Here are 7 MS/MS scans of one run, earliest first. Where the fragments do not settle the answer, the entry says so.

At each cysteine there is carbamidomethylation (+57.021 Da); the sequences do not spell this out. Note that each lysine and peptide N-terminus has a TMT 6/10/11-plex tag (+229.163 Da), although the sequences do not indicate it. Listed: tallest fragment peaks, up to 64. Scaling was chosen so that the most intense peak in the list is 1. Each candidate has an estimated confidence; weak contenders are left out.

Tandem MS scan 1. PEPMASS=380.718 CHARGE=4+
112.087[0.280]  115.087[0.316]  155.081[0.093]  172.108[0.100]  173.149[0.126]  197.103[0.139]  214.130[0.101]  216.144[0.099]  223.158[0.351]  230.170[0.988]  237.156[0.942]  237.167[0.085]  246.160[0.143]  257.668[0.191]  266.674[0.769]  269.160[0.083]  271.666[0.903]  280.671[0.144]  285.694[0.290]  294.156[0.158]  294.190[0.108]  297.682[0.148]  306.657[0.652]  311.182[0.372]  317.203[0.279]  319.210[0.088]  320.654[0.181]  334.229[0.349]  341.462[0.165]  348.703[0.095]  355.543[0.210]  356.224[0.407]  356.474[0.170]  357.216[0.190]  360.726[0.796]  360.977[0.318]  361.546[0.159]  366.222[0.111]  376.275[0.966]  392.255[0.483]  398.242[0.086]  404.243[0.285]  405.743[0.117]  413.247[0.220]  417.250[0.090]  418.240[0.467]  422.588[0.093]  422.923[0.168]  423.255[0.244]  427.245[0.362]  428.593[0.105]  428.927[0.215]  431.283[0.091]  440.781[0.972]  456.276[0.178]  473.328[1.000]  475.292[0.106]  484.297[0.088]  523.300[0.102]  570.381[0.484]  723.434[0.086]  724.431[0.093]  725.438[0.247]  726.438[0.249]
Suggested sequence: SRS(ph)PGRPPK (confident)
Assignments:
112.087[0.280] [imm(R-NH3)]  115.087[0.316] [?]  155.081[0.093] [internal PG]  172.108[0.100] [?]  173.149[0.126] [?]  197.103[0.139] [?]  214.130[0.101] [internal GR]  216.144[0.099] [?]  223.158[0.351] [?]  230.170[0.988] [tag ion]  237.156[0.942] [b2++]  237.167[0.085] [y2++]  246.160[0.143] [?]  257.668[0.191] [?]  266.674[0.769] [?]  269.160[0.083] [?]  271.666[0.903] [b3-H3PO4++]  280.671[0.144] [?]  285.694[0.290] [y3++]  294.156[0.158] [?]  294.190[0.108] [y6+++]  297.682[0.148] [?]  306.657[0.652] [?]  311.182[0.372] [internal PGR]  317.203[0.279] [b1]  319.210[0.088] [?]  320.654[0.181] [b3++]  334.229[0.349] [?]  341.462[0.165] [?]  348.703[0.095] [b5-H3PO4++]  355.543[0.210] [?]  356.224[0.407] [parent-H3PO4++++]  356.474[0.170] [parent-H3PO4++++ isotope]  357.216[0.190] [?]  360.726[0.796] [?]  360.977[0.318] [?]  361.546[0.159] [?]  366.222[0.111] [?]  376.275[0.966] [y1]  392.255[0.483] [y5++]  398.242[0.086] [?]  404.243[0.285] [?]  405.743[0.117] [?]  413.247[0.220] [?]  417.250[0.090] [?]  418.240[0.467] [?]  422.588[0.093] [?]  422.923[0.168] [?]  423.255[0.244] [?]  427.245[0.362] [?]  428.593[0.105] [?]  428.927[0.215] [?]  431.283[0.091] [?]  440.781[0.972] [y6++]  456.276[0.178] [b2-NH3]  473.328[1.000] [y2]  475.292[0.106] [y7-H3PO4++]  484.297[0.088] [?]  523.300[0.102] [?]  570.381[0.484] [y3]  723.434[0.086] [?]  724.431[0.093] [?]  725.438[0.247] [?]  726.438[0.249] [?]

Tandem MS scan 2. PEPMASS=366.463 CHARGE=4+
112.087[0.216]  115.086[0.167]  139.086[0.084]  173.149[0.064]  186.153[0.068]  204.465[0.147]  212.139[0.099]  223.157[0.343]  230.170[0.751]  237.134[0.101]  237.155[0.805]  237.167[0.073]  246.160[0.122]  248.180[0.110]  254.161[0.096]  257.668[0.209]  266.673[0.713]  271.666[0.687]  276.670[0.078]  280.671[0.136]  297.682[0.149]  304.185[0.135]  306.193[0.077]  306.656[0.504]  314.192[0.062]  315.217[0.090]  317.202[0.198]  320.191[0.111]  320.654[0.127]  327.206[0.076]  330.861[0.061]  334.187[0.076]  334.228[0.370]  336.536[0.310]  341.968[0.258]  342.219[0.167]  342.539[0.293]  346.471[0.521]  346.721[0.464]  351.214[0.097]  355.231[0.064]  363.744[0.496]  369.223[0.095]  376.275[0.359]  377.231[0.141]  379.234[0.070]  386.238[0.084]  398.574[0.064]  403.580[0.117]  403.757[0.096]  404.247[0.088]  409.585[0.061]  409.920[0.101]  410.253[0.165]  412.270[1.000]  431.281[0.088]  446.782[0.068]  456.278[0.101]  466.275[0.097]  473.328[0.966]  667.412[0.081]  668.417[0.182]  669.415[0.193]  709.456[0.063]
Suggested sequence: SRS(ph)PPRPK (confident)
Assignments:
112.087[0.216] [imm(R-NH3)]  115.086[0.167] [?]  139.086[0.084] [?]  173.149[0.064] [?]  186.153[0.068] [?]  204.465[0.147] [?]  212.139[0.099] [?]  223.157[0.343] [?]  230.170[0.751] [tag ion]  237.134[0.101] [?]  237.155[0.805] [b2++]  237.167[0.073] [y2++]  246.160[0.122] [?]  248.180[0.110] [?]  254.161[0.096] [?]  257.668[0.209] [?]  266.673[0.713] [?]  271.666[0.687] [b3-H3PO4++]  276.670[0.078] [?]  280.671[0.136] [?]  297.682[0.149] [?]  304.185[0.135] [?]  306.193[0.077] [?]  306.656[0.504] [?]  314.192[0.062] [?]  315.217[0.090] [y3++]  317.202[0.198] [b1]  320.191[0.111] [b4-H3PO4++]  320.654[0.127] [b3++]  327.206[0.076] [?]  330.861[0.061] [?]  334.187[0.076] [?]  334.228[0.370] [?]  336.536[0.310] [?]  341.968[0.258] [parent-H3PO4++++]  342.219[0.167] [parent-H3PO4++++ isotope]  342.539[0.293] [?]  346.471[0.521] [?]  346.721[0.464] [?]  351.214[0.097] [internal PPR]  355.231[0.064] [y4-NH3++]  363.744[0.496] [y4++]  369.223[0.095] [?]  376.275[0.359] [y1]  377.231[0.141] [?]  379.234[0.070] [?]  386.238[0.084] [?]  398.574[0.064] [?]  403.580[0.117] [?]  403.757[0.096] [y5-NH3++]  404.247[0.088] [?]  409.585[0.061] [?]  409.920[0.101] [?]  410.253[0.165] [?]  412.270[1.000] [y5++]  431.281[0.088] [?]  446.782[0.068] [y6-H3PO4++]  456.278[0.101] [b2-NH3]  466.275[0.097] [?]  473.328[0.966] [y2]  667.412[0.081] [?]  668.417[0.182] [?]  669.415[0.193] [?]  709.456[0.063] [y4-NH3]

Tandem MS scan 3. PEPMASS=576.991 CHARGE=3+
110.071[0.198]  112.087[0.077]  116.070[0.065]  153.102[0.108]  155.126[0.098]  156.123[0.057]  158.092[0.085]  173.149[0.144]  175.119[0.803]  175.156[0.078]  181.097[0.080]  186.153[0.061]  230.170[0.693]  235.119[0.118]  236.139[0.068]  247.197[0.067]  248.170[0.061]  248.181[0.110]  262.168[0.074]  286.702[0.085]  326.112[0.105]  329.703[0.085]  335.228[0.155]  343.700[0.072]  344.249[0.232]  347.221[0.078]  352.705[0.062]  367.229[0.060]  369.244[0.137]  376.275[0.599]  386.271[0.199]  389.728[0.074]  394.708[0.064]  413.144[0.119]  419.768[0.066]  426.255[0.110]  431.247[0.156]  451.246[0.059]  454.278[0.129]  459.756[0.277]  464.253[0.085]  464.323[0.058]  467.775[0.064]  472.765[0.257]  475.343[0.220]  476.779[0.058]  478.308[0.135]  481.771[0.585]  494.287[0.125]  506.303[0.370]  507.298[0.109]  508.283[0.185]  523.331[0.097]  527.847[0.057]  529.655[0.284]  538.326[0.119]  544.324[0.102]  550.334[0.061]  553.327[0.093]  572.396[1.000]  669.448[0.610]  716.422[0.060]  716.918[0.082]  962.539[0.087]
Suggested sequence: RHPTGT(ph)TPPVK (leaning); or RHPTGTT(ph)PPVK (doubtful)
Assignments for the leading candidate:
110.071[0.198] [imm(H)]  112.087[0.077] [imm(R-NH3)]  116.070[0.065] [?]  153.102[0.108] [?]  155.126[0.098] [?]  156.123[0.057] [?]  158.092[0.085] [?]  173.149[0.144] [?]  175.119[0.803] [?]  175.156[0.078] [?]  181.097[0.080] [?]  186.153[0.061] [?]  230.170[0.693] [tag ion]  235.119[0.118] [internal HP]  236.139[0.068] [?]  247.197[0.067] [?]  248.170[0.061] [?]  248.181[0.110] [?]  262.168[0.074] [b2++]  286.702[0.085] [y3++]  326.112[0.105] [?]  329.703[0.085] [?]  335.228[0.155] [y4++]  343.700[0.072] [?]  344.249[0.232] [?]  347.221[0.078] [?]  352.705[0.062] [b4-NH3++]  367.229[0.060] [?]  369.244[0.137] [?]  376.275[0.599] [y1]  386.271[0.199] [b1]  389.728[0.074] [b5++]  394.708[0.064] [?]  413.144[0.119] [?]  419.768[0.066] [?]  426.255[0.110] [?]  431.247[0.156] [b6-H3PO4++]  451.246[0.059] [?]  454.278[0.129] [?]  459.756[0.277] [?]  464.253[0.085] [?]  464.323[0.058] [?]  467.775[0.064] [?]  472.765[0.257] [?]  475.343[0.220] [y2]  476.779[0.058] [?]  478.308[0.135] [?]  481.771[0.585] [b7-H3PO4++]  494.287[0.125] [?]  506.303[0.370] [b2-NH3]  507.298[0.109] [?]  508.283[0.185] [?]  523.331[0.097] [b2]  527.847[0.057] [?]  529.655[0.284] [?]  538.326[0.119] [?]  544.324[0.102] [?]  550.334[0.061] [?]  553.327[0.093] [?]  572.396[1.000] [y3]  669.448[0.610] [y4]  716.422[0.060] [?]  716.918[0.082] [?]  962.539[0.087] [b7-H3PO4]

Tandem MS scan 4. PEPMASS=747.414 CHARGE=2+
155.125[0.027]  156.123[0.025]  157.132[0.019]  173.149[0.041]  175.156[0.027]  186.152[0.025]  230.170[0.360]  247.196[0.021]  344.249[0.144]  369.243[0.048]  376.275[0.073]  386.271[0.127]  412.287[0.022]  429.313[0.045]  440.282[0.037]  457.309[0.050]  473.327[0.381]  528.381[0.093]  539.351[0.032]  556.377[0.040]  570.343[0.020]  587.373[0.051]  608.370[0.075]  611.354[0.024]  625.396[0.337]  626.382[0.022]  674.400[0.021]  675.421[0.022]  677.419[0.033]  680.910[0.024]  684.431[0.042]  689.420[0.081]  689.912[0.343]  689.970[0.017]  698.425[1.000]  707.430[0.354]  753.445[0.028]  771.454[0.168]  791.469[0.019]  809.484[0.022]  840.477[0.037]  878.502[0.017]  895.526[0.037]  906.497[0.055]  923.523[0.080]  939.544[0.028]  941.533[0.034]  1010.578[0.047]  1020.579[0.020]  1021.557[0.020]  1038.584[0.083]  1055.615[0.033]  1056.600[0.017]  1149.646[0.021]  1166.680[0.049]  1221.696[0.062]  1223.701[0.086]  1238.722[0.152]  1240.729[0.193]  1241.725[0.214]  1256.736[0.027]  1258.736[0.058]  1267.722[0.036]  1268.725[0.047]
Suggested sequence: RAVS(ph)PSNPK (confident)
Assignments:
155.125[0.027] [?]  156.123[0.025] [?]  157.132[0.019] [?]  173.149[0.041] [?]  175.156[0.027] [?]  186.152[0.025] [?]  230.170[0.360] [tag ion]  247.196[0.021] [?]  344.249[0.144] [?]  369.243[0.048] [?]  376.275[0.073] [y1]  386.271[0.127] [b1]  412.287[0.022] [?]  429.313[0.045] [a2]  440.282[0.037] [b2-NH3]  457.309[0.050] [b2]  473.327[0.381] [y2]  528.381[0.093] [a3]  539.351[0.032] [b3-NH3]  556.377[0.040] [b3]  570.343[0.020] [y3-NH3]  587.373[0.051] [y3]  608.370[0.075] [?]  611.354[0.024] [?]  625.396[0.337] [b4-H3PO4]  626.382[0.022] [?]  674.400[0.021] [y4]  675.421[0.022] [?]  677.419[0.033] [?]  680.910[0.024] [?]  684.431[0.042] [?]  689.420[0.081] [?]  689.912[0.343] [?]  689.970[0.017] [?]  698.425[1.000] [parent-H3PO4++]  707.430[0.354] [?]  753.445[0.028] [y5-H2O]  771.454[0.168] [y5]  791.469[0.019] [?]  809.484[0.022] [b6-H3PO4]  840.477[0.037] [y6-H3PO4]  878.502[0.017] [?]  895.526[0.037] [?]  906.497[0.055] [?]  923.523[0.080] [b7-H3PO4]  939.544[0.028] [y7-H3PO4]  941.533[0.034] [?]  1010.578[0.047] [y8-H3PO4]  1020.579[0.020] [b8-H3PO4]  1021.557[0.020] [?]  1038.584[0.083] [?]  1055.615[0.033] [?]  1056.600[0.017] [?]  1149.646[0.021] [?]  1166.680[0.049] [?]  1221.696[0.062] [?]  1223.701[0.086] [?]  1238.722[0.152] [?]  1240.729[0.193] [?]  1241.725[0.214] [?]  1256.736[0.027] [?]  1258.736[0.058] [?]  1267.722[0.036] [?]  1268.725[0.047] [?]

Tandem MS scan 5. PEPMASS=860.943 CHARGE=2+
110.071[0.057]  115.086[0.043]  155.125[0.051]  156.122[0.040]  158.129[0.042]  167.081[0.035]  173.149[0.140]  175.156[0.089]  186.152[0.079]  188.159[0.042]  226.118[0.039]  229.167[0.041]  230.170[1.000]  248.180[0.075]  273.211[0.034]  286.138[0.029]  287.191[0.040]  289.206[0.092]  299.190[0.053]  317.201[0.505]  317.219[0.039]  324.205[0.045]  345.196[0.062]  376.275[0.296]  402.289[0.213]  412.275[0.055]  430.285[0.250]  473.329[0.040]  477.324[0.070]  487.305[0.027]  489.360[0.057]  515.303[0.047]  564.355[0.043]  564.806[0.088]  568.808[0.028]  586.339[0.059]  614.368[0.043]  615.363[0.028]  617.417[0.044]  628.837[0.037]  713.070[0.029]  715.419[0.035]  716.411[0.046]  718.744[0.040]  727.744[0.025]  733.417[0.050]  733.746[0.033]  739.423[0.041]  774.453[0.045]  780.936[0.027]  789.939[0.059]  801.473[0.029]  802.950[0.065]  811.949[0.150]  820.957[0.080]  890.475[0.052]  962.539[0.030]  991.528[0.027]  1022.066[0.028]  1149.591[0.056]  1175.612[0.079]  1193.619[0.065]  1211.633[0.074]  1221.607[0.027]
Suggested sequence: SLPSTS(ph)STSSTK (tentative); or SLPSTSS(ph)TSSTK (doubtful); or SLPSTSSTS(ph)STK (doubtful); or SLPSTSST(ph)SSTK (doubtful)
Assignments for the leading candidate:
110.071[0.057] [?]  115.086[0.043] [?]  155.125[0.051] [?]  156.122[0.040] [?]  158.129[0.042] [?]  167.081[0.035] [?]  173.149[0.140] [?]  175.156[0.089] [?]  186.152[0.079] [?]  188.159[0.042] [?]  226.118[0.039] [?]  229.167[0.041] [?]  230.170[1.000] [tag ion]  248.180[0.075] [?]  273.211[0.034] [?]  286.138[0.029] [internal PST]  287.191[0.040] [?]  289.206[0.092] [a1]  299.190[0.053] [?]  317.201[0.505] [b1]  317.219[0.039] [?]  324.205[0.045] [?]  345.196[0.062] [?]  376.275[0.296] [y1]  402.289[0.213] [a2]  412.275[0.055] [b2-H2O]  430.285[0.250] [b2]  473.329[0.040] [?]  477.324[0.070] [y2]  487.305[0.027] [?]  489.360[0.057] [?]  515.303[0.047] [?]  564.355[0.043] [y3]  564.806[0.088] [?]  568.808[0.028] [?]  586.339[0.059] [?]  614.368[0.043] [b4]  615.363[0.028] [?]  617.417[0.044] [?]  628.837[0.037] [?]  713.070[0.029] [?]  715.419[0.035] [b5]  716.411[0.046] [?]  718.744[0.040] [?]  727.744[0.025] [?]  733.417[0.050] [?]  733.746[0.033] [?]  739.423[0.041] [?]  774.453[0.045] [?]  780.936[0.027] [?]  789.939[0.059] [?]  801.473[0.029] [?]  802.950[0.065] [?]  811.949[0.150] [parent-H3PO4++]  820.957[0.080] [?]  890.475[0.052] [?]  962.539[0.030] [?]  991.528[0.027] [?]  1022.066[0.028] [?]  1149.591[0.056] [?]  1175.612[0.079] [?]  1193.619[0.065] [y10-H3PO4]  1211.633[0.074] [?]  1221.607[0.027] [?]

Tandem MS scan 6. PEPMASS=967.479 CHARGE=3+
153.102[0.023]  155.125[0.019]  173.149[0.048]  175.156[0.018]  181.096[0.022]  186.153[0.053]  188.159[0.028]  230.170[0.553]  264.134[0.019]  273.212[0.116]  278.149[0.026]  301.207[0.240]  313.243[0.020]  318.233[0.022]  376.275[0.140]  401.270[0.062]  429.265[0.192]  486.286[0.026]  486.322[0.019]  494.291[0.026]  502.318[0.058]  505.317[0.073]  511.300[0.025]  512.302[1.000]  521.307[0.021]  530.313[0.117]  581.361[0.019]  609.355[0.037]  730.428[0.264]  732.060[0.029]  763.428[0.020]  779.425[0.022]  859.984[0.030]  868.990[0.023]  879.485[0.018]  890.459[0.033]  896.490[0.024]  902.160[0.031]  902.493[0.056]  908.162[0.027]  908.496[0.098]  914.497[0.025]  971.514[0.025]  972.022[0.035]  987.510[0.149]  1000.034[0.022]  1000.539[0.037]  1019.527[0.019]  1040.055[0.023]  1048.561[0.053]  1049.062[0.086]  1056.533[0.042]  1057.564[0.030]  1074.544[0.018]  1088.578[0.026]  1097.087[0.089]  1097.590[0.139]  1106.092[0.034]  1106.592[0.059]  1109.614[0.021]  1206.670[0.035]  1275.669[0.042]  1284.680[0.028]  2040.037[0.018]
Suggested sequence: AQT(ph)PPGPSLSGS(ph)KSPCPQEK (tentative); or AQT(ph)PPGPSLSGSKS(ph)PCPQEK (doubtful); or AQT(ph)PPGPSLS(ph)GSKSPCPQEK (doubtful)
Assignments for the leading candidate:
153.102[0.023] [?]  155.125[0.019] [?]  173.149[0.048] [?]  175.156[0.018] [?]  181.096[0.022] [?]  186.153[0.053] [?]  188.159[0.028] [?]  230.170[0.553] [tag ion]  264.134[0.019] [?]  273.212[0.116] [a1]  278.149[0.026] [?]  301.207[0.240] [b1]  313.243[0.020] [?]  318.233[0.022] [?]  376.275[0.140] [y1]  401.270[0.062] [a2]  429.265[0.192] [b2]  486.286[0.026] [?]  486.322[0.019] [?]  494.291[0.026] [?]  502.318[0.058] [?]  505.317[0.073] [y2]  511.300[0.025] [?]  512.302[1.000] [b3-H3PO4]  521.307[0.021] [?]  530.313[0.117] [?]  581.361[0.019] [?]  609.355[0.037] [b4-H3PO4]  730.428[0.264] [y4]  732.060[0.029] [?]  763.428[0.020] [b6-H3PO4]  779.425[0.022] [y10-H3PO4++]  859.984[0.030] [?]  868.990[0.023] [?]  879.485[0.018] [y12-H3PO4++]  890.459[0.033] [y5]  896.490[0.024] [?]  902.160[0.031] [?]  902.493[0.056] [?]  908.162[0.027] [?]  908.496[0.098] [?]  914.497[0.025] [?]  971.514[0.025] [?]  972.022[0.035] [?]  987.510[0.149] [y6]  1000.034[0.022] [y15-H3PO4++]  1000.539[0.037] [y15-H3PO4++ isotope]  1019.527[0.019] [?]  1040.055[0.023] [?]  1048.561[0.053] [y16-H3PO4++]  1049.062[0.086] [y16-H3PO4++ isotope]  1056.533[0.042] [y7-H2O]  1057.564[0.030] [?]  1074.544[0.018] [y7]  1088.578[0.026] [?]  1097.087[0.089] [y17-H3PO4++]  1097.590[0.139] [y17-H3PO4++ isotope]  1106.092[0.034] [?]  1106.592[0.059] [?]  1109.614[0.021] [?]  1206.670[0.035] [?]  1275.669[0.042] [?]  1284.680[0.028] [?]  2040.037[0.018] [y14]

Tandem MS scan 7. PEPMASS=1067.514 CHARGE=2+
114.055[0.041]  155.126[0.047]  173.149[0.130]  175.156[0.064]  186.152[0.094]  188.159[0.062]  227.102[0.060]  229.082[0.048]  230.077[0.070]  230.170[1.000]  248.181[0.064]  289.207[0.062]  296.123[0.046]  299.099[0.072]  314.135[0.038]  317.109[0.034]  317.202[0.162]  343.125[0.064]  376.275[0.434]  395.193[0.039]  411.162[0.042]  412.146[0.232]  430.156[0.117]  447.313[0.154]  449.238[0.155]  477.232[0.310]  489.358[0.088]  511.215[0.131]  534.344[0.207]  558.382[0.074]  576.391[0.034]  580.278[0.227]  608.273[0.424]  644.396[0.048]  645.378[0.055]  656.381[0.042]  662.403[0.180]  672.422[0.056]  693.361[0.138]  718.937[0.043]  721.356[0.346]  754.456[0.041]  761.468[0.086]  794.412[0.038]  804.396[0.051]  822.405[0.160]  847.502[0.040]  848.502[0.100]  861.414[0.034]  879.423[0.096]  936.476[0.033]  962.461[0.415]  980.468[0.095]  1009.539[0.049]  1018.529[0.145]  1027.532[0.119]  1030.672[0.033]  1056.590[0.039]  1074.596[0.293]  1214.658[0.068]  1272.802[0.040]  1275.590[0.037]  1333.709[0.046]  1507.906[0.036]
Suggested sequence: SCMLTGT(ph)PESVQSAK (fairly confident)
Assignments:
114.055[0.041] [?]  155.126[0.047] [?]  173.149[0.130] [?]  175.156[0.064] [?]  186.152[0.094] [?]  188.159[0.062] [?]  227.102[0.060] [internal PE]  229.082[0.048] [?]  230.077[0.070] [?]  230.170[1.000] [tag ion]  248.181[0.064] [?]  289.207[0.062] [a1]  296.123[0.046] [internal PES-H2O]  299.099[0.072] [?]  314.135[0.038] [internal PES]  317.109[0.034] [?]  317.202[0.162] [b1]  343.125[0.064] [?]  376.275[0.434] [y1]  395.193[0.039] [?]  411.162[0.042] [?]  412.146[0.232] [?]  430.156[0.117] [?]  447.313[0.154] [y2]  449.238[0.155] [a2]  477.232[0.310] [b2]  489.358[0.088] [?]  511.215[0.131] [?]  534.344[0.207] [y3]  558.382[0.074] [?]  576.391[0.034] [?]  580.278[0.227] [a3]  608.273[0.424] [b3]  644.396[0.048] [y4-H2O]  645.378[0.055] [y4-NH3]  656.381[0.042] [?]  662.403[0.180] [y4]  672.422[0.056] [?]  693.361[0.138] [a4]  718.937[0.043] [?]  721.356[0.346] [b4]  754.456[0.041] [?]  761.468[0.086] [y5]  794.412[0.038] [a5]  804.396[0.051] [b5-H2O]  822.405[0.160] [b5]  847.502[0.040] [?]  848.502[0.100] [y6]  861.414[0.034] [b6-H2O]  879.423[0.096] [b6]  936.476[0.033] [?]  962.461[0.415] [b7-H3PO4]  980.468[0.095] [?]  1009.539[0.049] [?]  1018.529[0.145] [parent-H3PO4++]  1027.532[0.119] [?]  1030.672[0.033] [?]  1056.590[0.039] [y8-H2O]  1074.596[0.293] [y8]  1214.658[0.068] [y10-H3PO4]  1272.802[0.040] [?]  1275.590[0.037] [b10-H3PO4]  1333.709[0.046] [?]  1507.906[0.036] [?]

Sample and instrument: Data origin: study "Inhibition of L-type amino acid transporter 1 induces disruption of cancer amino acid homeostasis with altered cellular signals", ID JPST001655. Source organism: Homo sapiens. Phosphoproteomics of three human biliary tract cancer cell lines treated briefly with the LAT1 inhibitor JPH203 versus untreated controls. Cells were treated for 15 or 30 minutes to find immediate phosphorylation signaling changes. Tryptic phosphopeptides enriched by Fe(III)-IMAC, TMT 10-plex labeled, mixed, high pH C18 fractionated; nano LC-MS/MS on Q Exactive, MS2-based TMT quantitation. Protease: trypsin. The peptides were measured on Q Exactive.